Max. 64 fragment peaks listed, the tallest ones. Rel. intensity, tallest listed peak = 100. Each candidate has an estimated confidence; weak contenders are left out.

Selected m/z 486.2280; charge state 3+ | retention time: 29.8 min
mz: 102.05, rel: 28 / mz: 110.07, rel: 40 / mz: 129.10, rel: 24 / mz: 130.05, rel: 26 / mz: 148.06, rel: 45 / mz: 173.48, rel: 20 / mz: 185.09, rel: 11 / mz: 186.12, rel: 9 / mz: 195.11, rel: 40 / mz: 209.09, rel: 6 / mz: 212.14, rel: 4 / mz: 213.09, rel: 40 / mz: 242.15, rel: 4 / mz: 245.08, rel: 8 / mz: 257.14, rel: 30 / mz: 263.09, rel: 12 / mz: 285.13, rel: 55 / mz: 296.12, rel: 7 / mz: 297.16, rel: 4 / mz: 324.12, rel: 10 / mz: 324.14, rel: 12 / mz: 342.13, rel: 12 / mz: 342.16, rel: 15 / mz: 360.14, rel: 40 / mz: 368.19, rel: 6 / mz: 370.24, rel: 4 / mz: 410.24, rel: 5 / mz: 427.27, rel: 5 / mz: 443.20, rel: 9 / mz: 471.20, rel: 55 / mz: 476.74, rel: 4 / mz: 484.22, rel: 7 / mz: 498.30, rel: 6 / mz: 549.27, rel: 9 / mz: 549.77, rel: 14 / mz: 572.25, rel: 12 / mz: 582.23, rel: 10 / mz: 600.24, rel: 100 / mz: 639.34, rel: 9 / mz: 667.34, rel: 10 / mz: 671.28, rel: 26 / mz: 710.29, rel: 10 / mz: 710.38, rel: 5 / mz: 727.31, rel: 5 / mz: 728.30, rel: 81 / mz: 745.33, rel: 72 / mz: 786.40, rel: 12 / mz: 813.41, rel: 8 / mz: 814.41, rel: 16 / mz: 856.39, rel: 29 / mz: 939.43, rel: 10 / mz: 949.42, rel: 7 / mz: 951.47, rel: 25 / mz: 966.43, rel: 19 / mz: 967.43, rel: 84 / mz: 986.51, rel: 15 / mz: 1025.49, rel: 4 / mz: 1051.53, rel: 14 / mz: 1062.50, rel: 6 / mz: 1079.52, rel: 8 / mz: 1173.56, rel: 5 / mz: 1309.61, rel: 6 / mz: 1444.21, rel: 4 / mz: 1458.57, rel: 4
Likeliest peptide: HFGEEAGKIQPDE, 0.99
Mods: none | Calculated monoisotopic mass: 1455.6630 Da | Share of listed intensity explained: 63% | Cleavages seen: 10 of 12 | Organism: Homo sapiens | Measured neutral mass: 1455.662 Da
Peaks accounted for: 148.06 y1, 263.09 y2, 360.14 y3, 786.40 y7, 285.13 b2, 342.16 b3, 471.20 b4, 600.24 b5, 671.28 b6, 728.30 b7, 856.39 b8, 549.27 b10++, 1309.61 b12, 130.05 y1-H2O, 245.08 y2-H2O, 342.13 y3-H2O, 324.14 b3-H2O, 582.23 b5-H2O, 710.29 b7-H2O, 951.47 b9-H2O, 1079.52 b10-H2O, 257.14 a2, 443.20 a4, 572.25 a5, 185.09 int(PD-CO), 186.12 int(GK), 213.09 int(PD), 242.15 int(IQ), 370.24 int(KIQ), 427.27 int(GKIQ), 102.05 imm E, 110.07 imm H

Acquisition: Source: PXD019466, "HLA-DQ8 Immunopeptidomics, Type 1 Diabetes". The sample originates from Homo sapiens. Sample conditions: material: B lymphoblastoid cells (EBV-transformed), HLA-DQ8 immunopurified peptides; extract: anti-HLA-DQ immunoaffinity, acid elution. Digestion enzyme: none used. MS/MS acquired on Orbitrap Fusion.